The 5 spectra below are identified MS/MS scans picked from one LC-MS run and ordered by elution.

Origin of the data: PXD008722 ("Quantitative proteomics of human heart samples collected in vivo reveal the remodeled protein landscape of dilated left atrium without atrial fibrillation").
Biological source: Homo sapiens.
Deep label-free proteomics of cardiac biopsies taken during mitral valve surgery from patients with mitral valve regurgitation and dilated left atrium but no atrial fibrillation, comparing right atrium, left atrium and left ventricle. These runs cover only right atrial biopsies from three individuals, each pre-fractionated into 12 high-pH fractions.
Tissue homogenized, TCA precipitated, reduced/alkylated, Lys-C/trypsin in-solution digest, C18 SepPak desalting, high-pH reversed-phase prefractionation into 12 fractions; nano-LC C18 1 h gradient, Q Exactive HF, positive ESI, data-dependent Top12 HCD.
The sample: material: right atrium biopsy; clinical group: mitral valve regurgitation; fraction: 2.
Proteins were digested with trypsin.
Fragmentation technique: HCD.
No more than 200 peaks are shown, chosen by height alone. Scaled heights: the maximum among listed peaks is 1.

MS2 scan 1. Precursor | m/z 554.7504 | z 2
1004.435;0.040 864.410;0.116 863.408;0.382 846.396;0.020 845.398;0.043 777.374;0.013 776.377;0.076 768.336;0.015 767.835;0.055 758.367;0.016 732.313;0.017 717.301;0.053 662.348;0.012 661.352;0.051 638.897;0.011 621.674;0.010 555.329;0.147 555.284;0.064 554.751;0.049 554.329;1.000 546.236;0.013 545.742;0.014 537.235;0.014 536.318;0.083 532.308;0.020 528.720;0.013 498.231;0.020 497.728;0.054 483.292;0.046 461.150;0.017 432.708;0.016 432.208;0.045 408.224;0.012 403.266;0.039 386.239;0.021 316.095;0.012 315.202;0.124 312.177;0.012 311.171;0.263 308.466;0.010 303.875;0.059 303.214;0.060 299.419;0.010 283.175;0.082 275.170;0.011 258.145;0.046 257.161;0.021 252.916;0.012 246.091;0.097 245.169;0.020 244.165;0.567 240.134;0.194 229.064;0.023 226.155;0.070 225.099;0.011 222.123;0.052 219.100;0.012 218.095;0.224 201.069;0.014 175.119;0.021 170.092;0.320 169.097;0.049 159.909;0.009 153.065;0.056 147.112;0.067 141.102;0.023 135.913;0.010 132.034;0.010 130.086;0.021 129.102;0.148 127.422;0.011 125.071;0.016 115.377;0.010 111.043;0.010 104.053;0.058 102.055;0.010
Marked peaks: 147.112 y1 +K, 275.170 y2 +Q, 403.266 y3 +K, 532.308 y4 +E, 661.352 y5 +E, 776.377 y6 +D, 863.408 y7 +S, 432.208 y7^2, 497.728 y8^2 +M, 246.091 b2 +NM, 129.102 y1-H2O, 130.086 y1-NH3, 257.161 y2-H2O, 258.145 y2-NH3, 386.239 y3-NH3, 758.367 y6-H2O, 845.398 y7-H2O, 229.064 b2-NH3, 316.095 b3-NH3, 218.095 a2, 545.742 precursor-H2O^2, 546.236 precursor-NH3^2, 554.751 precursor^2, 461.150 internal-SDEE, 102.055 imm E, 104.053 imm M, 219.100 a2 M+1, 432.708 y7^2 M+1, 498.231 y8^2 M+1, 777.374 y6 M+1, 846.396 y7-H2O M+1, 864.410 y7 M+1
Best hit: NMSDEEKQK
Match confidence: almost certain
Mods: none; Molecular formula: C43H73N13O19S; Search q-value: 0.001; Protein match: Tetratricopeptide repeat protein 1 (TTC1, Q99614); Precursor neutral mass: 1107.486 Da

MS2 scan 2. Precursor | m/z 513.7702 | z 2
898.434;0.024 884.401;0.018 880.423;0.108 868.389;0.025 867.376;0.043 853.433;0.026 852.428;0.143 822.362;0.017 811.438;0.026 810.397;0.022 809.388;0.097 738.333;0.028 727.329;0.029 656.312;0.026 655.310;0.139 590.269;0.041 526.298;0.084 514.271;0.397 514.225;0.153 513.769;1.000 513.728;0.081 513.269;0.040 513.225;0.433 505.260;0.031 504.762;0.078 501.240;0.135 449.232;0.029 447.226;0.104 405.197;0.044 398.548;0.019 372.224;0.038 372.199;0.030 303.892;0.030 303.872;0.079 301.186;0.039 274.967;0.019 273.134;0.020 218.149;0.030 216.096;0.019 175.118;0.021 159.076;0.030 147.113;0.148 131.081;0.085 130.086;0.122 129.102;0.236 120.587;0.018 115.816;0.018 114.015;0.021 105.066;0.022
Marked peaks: 147.113 y1 +K, 218.149 y2 +A, 372.224 y4 +PG, 526.298 y6 +PG, 811.438 y8 +RE, 216.096 b2 +SQ, 372.199 b3 +R, 501.240 b4 +E, 655.310 b6 +PG, 809.388 b8 +PG, 405.197 b8^2, 880.423 b9 +A, 129.102 y1-H2O, 130.086 y1-NH3, 852.428 a9, 504.762 precursor-H2O^2, 513.769 precursor^2, 505.260 precursor-H2O^2 M+1, 514.271 precursor^2 M+1, 656.312 b6 M+1, 810.397 b8 M+1, 853.433 a9 M+1
Best hit: SQREPGPGAK
Match confidence: almost certain
Mods: none; Molecular formula: C42H71N15O15; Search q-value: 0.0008; Protein match: Thyroid receptor-interacting protein 6 (TRIP6, Q15654); Precursor neutral mass: 1025.526 Da

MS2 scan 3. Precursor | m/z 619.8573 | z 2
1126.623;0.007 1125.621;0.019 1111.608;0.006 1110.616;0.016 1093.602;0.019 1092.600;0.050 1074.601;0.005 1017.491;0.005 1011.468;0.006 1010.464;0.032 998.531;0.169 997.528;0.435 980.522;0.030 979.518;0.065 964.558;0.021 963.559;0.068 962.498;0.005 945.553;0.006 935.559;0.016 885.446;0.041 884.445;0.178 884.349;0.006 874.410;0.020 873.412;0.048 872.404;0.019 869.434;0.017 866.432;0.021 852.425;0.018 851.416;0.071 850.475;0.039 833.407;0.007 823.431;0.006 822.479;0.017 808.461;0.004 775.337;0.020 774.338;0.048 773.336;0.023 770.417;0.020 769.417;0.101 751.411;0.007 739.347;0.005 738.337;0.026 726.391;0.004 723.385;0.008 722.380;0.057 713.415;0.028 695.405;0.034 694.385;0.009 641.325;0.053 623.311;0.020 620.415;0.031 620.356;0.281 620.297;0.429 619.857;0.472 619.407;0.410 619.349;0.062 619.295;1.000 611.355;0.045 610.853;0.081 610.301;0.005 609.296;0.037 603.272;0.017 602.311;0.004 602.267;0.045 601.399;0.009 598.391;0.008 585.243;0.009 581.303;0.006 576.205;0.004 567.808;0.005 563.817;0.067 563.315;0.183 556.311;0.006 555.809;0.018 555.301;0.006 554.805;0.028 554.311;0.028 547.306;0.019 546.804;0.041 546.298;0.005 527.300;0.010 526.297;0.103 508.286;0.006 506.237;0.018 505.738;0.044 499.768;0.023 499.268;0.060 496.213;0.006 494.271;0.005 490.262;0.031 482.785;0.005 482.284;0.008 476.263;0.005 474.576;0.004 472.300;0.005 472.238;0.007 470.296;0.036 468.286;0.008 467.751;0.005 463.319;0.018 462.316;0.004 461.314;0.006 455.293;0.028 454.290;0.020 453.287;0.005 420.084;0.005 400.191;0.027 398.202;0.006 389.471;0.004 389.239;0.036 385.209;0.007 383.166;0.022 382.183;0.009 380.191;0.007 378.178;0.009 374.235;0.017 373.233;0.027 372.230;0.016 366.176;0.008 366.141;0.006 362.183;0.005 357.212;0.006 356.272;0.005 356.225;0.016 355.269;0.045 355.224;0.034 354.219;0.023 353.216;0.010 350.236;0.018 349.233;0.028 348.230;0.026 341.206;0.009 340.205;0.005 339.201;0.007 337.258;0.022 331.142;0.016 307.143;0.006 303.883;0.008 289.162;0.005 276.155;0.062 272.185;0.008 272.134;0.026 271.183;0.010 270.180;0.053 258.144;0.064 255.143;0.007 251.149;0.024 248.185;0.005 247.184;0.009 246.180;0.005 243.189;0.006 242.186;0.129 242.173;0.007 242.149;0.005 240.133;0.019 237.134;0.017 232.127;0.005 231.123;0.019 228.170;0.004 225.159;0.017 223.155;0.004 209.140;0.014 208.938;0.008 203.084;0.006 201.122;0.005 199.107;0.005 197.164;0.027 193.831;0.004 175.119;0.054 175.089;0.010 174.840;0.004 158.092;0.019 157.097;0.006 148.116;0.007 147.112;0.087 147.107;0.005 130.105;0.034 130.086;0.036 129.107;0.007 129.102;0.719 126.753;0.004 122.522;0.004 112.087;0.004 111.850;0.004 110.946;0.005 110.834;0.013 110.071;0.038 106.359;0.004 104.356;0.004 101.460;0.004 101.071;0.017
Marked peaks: 147.112 y1 +K, 276.155 y2 +E, 389.239 y3 +L, 526.297 y4 +H, 641.325 y5 +D, 769.417 y6 +K, 385.209 y6^2, 884.445 y7 +D, 997.528 y8 +L, 499.268 y8^2, 1125.621 y9 +K, 563.315 y9^2, 242.186 b2 +LK, 355.269 b3 +L, 470.296 b4 +D, 598.391 b5 +K, 713.415 b6 +D, 357.212 b6^2, 850.475 b7 +H, 963.559 b8 +L, 482.284 b8^2, 1092.600 b9 +E, 546.804 b9^2, 129.102 y1-H2O, 130.086 y1-NH3, 258.144 y2-H2O, 508.286 y4-H2O, 623.311 y5-H2O, 751.411 y6-H2O, 866.432 y7-H2O, 979.518 y8-H2O, 490.262 y8-H2O^2, 554.311 y9-H2O^2, 554.805 y9-NH3^2, 225.159 b2-NH3, 337.258 b3-H2O, 695.405 b6-H2O, 945.553 b8-H2O, 1074.601 b9-H2O, 822.479 a7, 935.559 a8, 610.853 precursor-H2O^2, 619.857 precursor^2, 223.155 internal-HL-CO, 251.149 internal-HL, 362.183 internal-HLE-H2O, 366.176 internal-DHL, 380.191 internal-HLE, 472.238 internal-LDKD, 494.271 internal-KDHL, 496.213 internal-DKDH, 110.071 imm H, 130.105 y1-H2O M+1, 148.116 y1 M+1, 243.189 b2 M+1, 356.272 b3 M+1, 482.785 b8^2 M+1, 499.768 y8^2 M+1, 527.300 y4 M+1, 547.306 b9^2 M+1, 563.817 y9^2 M+1, 611.355 precursor-H2O^2 M+1, 620.356 precursor^2 M+1, 770.417 y6 M+1, 885.446 y7 M+1, 964.558 b8 M+1, 980.522 y8-H2O M+1, 998.531 y8 M+1, 1093.602 b9 M+1, 1126.623 y9 M+1
Best hit: LKLDKDHLEK
Match confidence: almost certain
Mods: none; Molecular formula: C55H95N15O17; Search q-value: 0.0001; Protein match: Tryptophan--tRNA ligase, mitochondrial (WARS2, Q9UGM6); Precursor neutral mass: 1237.700 Da

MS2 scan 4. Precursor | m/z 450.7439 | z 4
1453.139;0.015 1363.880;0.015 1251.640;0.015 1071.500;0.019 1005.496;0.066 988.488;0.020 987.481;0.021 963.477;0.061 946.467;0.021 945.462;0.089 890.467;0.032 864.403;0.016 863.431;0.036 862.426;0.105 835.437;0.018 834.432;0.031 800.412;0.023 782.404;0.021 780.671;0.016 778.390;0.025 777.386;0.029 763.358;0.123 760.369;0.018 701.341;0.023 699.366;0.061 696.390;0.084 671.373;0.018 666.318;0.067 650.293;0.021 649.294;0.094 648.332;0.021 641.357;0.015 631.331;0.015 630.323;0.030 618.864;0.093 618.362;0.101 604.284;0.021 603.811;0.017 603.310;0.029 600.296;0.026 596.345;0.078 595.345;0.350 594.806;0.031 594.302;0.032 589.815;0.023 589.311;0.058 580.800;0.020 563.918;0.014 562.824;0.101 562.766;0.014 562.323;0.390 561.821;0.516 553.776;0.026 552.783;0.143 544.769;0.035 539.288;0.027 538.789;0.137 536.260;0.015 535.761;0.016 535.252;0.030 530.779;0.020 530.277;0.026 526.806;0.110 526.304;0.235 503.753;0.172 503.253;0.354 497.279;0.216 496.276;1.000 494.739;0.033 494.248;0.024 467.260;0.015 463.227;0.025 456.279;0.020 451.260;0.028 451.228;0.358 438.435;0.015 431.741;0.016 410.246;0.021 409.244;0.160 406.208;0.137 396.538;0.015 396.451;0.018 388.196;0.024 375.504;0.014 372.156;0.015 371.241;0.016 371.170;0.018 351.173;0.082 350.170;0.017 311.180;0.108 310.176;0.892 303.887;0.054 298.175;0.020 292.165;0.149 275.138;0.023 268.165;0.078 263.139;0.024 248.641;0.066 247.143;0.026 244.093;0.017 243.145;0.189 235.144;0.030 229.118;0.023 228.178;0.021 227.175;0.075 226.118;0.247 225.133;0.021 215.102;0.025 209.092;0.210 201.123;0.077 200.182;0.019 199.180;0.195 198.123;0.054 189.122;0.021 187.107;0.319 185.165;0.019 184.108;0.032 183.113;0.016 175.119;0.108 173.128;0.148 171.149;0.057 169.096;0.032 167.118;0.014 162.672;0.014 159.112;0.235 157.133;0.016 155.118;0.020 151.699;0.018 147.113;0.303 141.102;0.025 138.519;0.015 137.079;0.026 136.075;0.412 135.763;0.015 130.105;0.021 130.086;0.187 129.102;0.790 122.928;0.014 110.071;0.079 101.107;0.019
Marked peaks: 147.113 y1 +K, 310.176 y2 +Y, 409.244 y3 +V, 496.276 y4 +S, 248.641 y4^2, 595.345 y5 +V, 298.175 y5^2, 696.390 y6 +T, 243.145 b2 +NK, 406.208 b3 +Y, 463.227 b4 +G, 649.294 b6 +GE, 777.386 b7 +K, 890.467 b8 +I, 1005.496 b9 +D, 503.253 b9^2, 552.783 b10^2 +V, 603.310 b11^2 +T, 129.102 y1-H2O, 130.086 y1-NH3, 292.165 y2-H2O, 225.133 b2-H2O, 226.118 b2-NH3, 388.196 b3-H2O, 987.481 b9-H2O, 494.248 b9-H2O^2, 494.739 b9-NH3^2, 594.302 b11-H2O^2, 159.112 internal-VS-CO, 169.096 internal-VS-H2O, 173.128 internal-VT-CO, 183.113 internal-VT-H2O, 187.107 internal-VS, 201.123 internal-VT, 215.102 internal-DV, 229.118 internal-ID, 235.144 internal-VY-CO, 244.093 internal-GGE, 263.139 internal-VY, 350.170 internal-SVY, 456.279 internal-KIDV, 101.107 imm K, 136.075 imm Y, 130.105 y1-H2O M+1, 137.079 imm Y M+1, 311.180 y2 M+1, 410.246 y3 M+1, 497.279 y4 M+1, 503.753 b9^2 M+1, 594.806 b11-H2O^2 M+1, 596.345 y5 M+1, 603.811 b11^2 M+1, 650.293 b6 M+1, 778.390 b7 M+1, 988.488 b9-H2O M+1
Best hit: NKYGGEKIDVTVSVYK
Match confidence: almost certain
Mods: none; Molecular formula: C81H130N20O26; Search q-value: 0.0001; Protein match: Myomesin-2 (MYOM2, P54296); Precursor neutral mass: 1798.946 Da

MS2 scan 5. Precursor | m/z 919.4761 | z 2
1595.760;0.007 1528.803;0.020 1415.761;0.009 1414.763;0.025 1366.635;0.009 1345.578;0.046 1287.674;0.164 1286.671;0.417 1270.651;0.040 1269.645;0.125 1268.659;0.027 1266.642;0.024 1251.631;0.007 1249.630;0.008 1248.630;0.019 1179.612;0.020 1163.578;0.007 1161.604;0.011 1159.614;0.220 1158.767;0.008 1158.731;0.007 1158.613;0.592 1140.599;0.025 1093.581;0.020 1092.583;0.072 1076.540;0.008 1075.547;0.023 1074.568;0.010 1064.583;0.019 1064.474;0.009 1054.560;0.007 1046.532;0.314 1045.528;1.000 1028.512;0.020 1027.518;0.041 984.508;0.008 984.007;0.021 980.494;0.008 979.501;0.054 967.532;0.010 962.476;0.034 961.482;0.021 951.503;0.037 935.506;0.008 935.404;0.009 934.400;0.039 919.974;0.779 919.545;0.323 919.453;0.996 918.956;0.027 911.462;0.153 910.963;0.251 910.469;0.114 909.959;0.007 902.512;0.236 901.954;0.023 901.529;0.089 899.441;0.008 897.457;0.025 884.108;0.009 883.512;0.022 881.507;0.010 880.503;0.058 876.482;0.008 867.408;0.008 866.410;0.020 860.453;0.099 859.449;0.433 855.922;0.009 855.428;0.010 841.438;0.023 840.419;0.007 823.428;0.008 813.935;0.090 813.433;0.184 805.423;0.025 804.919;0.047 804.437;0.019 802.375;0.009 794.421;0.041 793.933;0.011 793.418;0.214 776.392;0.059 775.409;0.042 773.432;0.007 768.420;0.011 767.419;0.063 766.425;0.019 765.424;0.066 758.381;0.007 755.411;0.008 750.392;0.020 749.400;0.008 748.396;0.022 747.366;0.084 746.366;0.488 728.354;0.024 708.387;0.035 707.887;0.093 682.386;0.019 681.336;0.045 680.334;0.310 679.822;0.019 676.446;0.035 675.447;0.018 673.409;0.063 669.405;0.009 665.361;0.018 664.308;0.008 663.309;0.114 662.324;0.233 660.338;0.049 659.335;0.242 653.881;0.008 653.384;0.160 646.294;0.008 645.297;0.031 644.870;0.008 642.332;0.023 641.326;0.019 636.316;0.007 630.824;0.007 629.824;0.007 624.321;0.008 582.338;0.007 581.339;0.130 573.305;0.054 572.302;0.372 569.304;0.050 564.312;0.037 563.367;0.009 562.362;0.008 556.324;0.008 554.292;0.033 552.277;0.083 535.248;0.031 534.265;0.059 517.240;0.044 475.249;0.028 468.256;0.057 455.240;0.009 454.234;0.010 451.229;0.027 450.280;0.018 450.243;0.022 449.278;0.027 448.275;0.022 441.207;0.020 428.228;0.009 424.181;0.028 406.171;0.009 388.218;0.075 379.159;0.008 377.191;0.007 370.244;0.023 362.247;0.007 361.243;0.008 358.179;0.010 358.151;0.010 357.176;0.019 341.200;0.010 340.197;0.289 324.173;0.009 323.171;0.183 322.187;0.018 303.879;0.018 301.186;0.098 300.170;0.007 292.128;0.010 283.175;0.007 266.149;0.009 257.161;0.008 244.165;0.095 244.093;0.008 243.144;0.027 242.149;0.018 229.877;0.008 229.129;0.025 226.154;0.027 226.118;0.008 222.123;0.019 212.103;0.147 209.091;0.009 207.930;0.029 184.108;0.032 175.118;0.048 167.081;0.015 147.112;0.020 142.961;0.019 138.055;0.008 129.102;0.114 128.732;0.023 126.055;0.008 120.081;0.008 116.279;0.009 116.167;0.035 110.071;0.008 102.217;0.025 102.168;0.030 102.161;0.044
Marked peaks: 147.112 y1 +K, 244.165 y2 +P, 301.186 y3 +G, 388.218 y4 +S, 475.249 y5 +S, 572.302 y6 +P, 659.335 y7 +S, 746.366 y8 +S, 859.449 y9 +L, 1045.528 y10 +W, 1158.613 y11 +I, 1286.671 y12 +Q, 1414.763 y13 +K, 707.887 y13^2, 1528.803 y14 +N, 813.433 y15^2 +P, 424.181 b4, 552.277 b5 +K, 680.334 b6 +Q, 793.418 b7 +I, 979.501 b8 +W, 1092.583 b9 +L, 1179.612 b10 +S, 1266.642 b11 +S, 129.102 y1-H2O, 226.154 y2-H2O, 283.175 y3-H2O, 554.292 y6-H2O, 641.326 y7-H2O, 728.354 y8-H2O, 841.438 y9-H2O, 1027.518 y10-H2O, 1140.599 y11-H2O, 1268.659 y12-H2O, 1269.645 y12-NH3, 804.919 y15-NH3^2, 292.128 b3-H2O, 406.171 b4-H2O, 534.265 b5-H2O, 535.248 b5-NH3, 662.324 b6-H2O, 663.309 b6-NH3, 775.409 b7-H2O, 776.392 b7-NH3, 961.482 b8-H2O, 962.476 b8-NH3, 1074.568 b9-H2O, 1075.547 b9-NH3, 1161.604 b10-H2O, 1248.630 b11-H2O, 765.424 a7, 951.503 a8, 1064.583 a9, 910.469 precursor-H2O^2, 910.963 precursor-NH3^2, 184.108 internal-PN-CO, 212.103 internal-PN, 242.149 internal-QI, 243.144 internal-NK, 257.161 internal-KQ, 300.170 internal-IW, 340.197 internal-PNK, 370.244 internal-KQI, 428.228 internal-QIW, 468.256 internal-PNKQ, 556.324 internal-KQIW, 581.339 internal-PNKQI, 767.419 internal-PNKQIW, 341.200 internal-PNK M+1, 573.305 y6 M+1, 582.338 internal-PNKQI M+1, 660.338 y7 M+1, 664.308 b6-NH3 M+1, 681.336 b6 M+1, 708.387 y13^2 M+1, 747.366 y8 M+1, 766.425 a7 M+1, 768.420 internal-PNKQIW M+1, 794.421 b7 M+1, 805.423 y15-NH3^2 M+1, 813.935 y15^2 M+1, 860.453 y9 M+1, 911.462 precursor-NH3^2 M+1, 1046.532 y10 M+1, 1093.581 b9 M+1, 1159.614 y11 M+1, 1249.630 b11-H2O M+1, 1270.651 y12-NH3 M+1, 1287.674 y12 M+1, 1415.761 y13 M+1
Best hit: [Gln->pyro-Glu]-QTPNKQIWLSSPSSGPK
Match confidence: almost certain
Mods: cyclisation to pyroglutamate on the N-terminus; Molecular formula: C82H128N22O26; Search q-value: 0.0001; Protein match: Frataxin, mitochondrial (FXN, Q16595); Precursor neutral mass: 1836.938 Da